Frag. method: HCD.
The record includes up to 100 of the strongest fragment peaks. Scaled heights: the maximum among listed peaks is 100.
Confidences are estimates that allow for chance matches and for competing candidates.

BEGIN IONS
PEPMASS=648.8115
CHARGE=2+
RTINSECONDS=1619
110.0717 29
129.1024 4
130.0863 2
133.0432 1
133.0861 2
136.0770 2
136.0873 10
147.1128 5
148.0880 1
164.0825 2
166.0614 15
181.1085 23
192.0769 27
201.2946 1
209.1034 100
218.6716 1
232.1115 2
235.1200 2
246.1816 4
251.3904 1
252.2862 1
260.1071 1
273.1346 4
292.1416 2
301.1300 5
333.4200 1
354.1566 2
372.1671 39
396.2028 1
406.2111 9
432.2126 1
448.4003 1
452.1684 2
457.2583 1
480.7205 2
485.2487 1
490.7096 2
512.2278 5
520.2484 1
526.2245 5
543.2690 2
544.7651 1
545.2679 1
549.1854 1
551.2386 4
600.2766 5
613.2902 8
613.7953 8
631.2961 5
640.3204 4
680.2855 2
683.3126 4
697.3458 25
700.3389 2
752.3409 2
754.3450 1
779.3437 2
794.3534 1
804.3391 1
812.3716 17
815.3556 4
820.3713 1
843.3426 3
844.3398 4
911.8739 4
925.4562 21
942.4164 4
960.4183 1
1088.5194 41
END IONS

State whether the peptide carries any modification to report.
Yes, as follows: carbamidomethylation on C9.

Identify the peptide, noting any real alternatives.
1. AHYIDGPHC(cam)VK [99%]

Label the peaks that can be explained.
  147.11 y1
  246.18 y2
  406.21 y3
  543.27 y4
  640.32 y5
  697.35 y6
  812.37 y7
  925.46 y8
  1088.52 y9
  544.77 y9++
  613.29 y10++
  209.10 b2
  372.17 b3
  485.25 b4
  600.28 b5
  754.35 b7
  526.22 b9++
  129.10 y1-H2O
  130.09 y1-NH3
  794.35 y7-H2O
  354.16 b3-H2O
  181.11 a2
  457.26 a4
  232.11 int C(cam)V-CO
  235.12 int PH
  260.11 int C(cam)V
  273.13 int HY-CO
  292.14 int GPH
  301.13 int HY
  452.17 int GPHC(cam)
  110.07 imm. H
  133.04 imm. C(cam)
  136.08 imm. Y
  545.27 y9++ isotope
  613.80 y10++ isotope